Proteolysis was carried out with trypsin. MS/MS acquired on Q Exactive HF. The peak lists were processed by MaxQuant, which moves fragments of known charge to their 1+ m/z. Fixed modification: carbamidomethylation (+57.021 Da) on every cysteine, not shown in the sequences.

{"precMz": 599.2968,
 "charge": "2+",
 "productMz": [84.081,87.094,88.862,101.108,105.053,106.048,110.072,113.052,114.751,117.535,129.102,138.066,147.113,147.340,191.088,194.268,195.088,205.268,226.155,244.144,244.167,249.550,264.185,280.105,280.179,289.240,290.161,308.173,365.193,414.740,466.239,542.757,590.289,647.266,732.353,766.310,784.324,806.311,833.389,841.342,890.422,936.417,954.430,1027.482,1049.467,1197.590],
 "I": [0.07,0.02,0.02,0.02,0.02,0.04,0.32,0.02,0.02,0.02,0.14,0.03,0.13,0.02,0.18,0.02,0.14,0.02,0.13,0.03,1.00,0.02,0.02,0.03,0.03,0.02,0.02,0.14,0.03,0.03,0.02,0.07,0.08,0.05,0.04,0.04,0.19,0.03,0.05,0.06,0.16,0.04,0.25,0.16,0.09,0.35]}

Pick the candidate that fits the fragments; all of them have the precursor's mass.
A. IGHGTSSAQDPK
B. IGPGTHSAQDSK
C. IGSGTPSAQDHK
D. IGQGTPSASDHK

Option: A; peptide: IGHGTSSAQDPK. Count of matched b and y ions: 10 for A, 3 for B, 3 for C and 3 for D.

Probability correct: 0.99
Labelled peaks: 84.081 -> Imm-K-NH3 | 101.108 -> Imm-K | 110.072 -> Imm-H | 129.102 -> y1-H2O | 147.113 -> y1 | 195.088 -> internal GH | 226.155 -> y2-H2O | 244.167 -> y2 | 280.179 -> a3 | 290.161 -> b3-H2O | 308.173 -> b3 | 365.193 -> b4 | 466.239 -> b5 | 542.757 -> y11^2+ | 590.289 -> precursor-H2O^2+ | 732.353 -> y7 | 890.422 -> y9 | 936.417 -> b10-H2O | 954.430 -> b10 | 1027.482 -> y10 | 1197.590 -> precursor